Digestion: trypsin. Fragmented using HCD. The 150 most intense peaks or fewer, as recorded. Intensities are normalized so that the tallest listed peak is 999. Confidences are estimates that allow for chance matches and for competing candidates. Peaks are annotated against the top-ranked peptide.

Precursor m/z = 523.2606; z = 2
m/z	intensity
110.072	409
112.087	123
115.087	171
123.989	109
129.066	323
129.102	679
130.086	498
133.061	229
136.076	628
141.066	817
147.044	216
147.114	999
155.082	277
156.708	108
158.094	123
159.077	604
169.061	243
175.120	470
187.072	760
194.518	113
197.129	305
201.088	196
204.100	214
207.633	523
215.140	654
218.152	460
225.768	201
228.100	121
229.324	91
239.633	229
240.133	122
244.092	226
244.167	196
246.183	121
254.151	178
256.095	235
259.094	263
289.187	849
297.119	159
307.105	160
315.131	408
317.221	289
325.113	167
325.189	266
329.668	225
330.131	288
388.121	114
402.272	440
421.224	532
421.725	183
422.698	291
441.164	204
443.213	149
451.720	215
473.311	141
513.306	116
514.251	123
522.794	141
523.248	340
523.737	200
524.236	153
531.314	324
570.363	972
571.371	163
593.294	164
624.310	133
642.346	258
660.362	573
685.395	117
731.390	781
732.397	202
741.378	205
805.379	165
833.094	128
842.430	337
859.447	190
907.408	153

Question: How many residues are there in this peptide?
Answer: It contains 10 residues.

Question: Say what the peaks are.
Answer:
147.114: y1 +K
218.152: y2 +A
289.187: y3 +A
402.272: y4 +I
531.314: y5 +E
660.362: y6 +E
731.390: y7 +A
859.447: y8 +Q
187.072: b2 +AD
315.131: b3 +Q
129.102: y1-H2O
130.086: y1-NH3
513.306: y5-H2O
642.346: y6-H2O
842.430: y8-NH3
421.224: y8-H2O²⁺
169.061: b2-H2O
297.119: b3-H2O
159.077: a2
514.251: precursor-H2O²⁺
330.131: AEE internal
443.213: AEEI internal
421.725: y8-H2O²⁺ isotope
732.397: y7 isotope

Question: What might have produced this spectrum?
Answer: ADQAEEIAAK, very high

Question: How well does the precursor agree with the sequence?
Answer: Calculated m/z: 523.2617; error: -2.0 ppm.

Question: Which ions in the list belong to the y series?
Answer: y1, y2, y3, y4, y5, y6, y7 and y8.

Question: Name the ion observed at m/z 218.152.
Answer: m/z 218.152 represents y2, namely the last 2 residues (AK), charge 1+.

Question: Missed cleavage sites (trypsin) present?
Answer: No site was missed.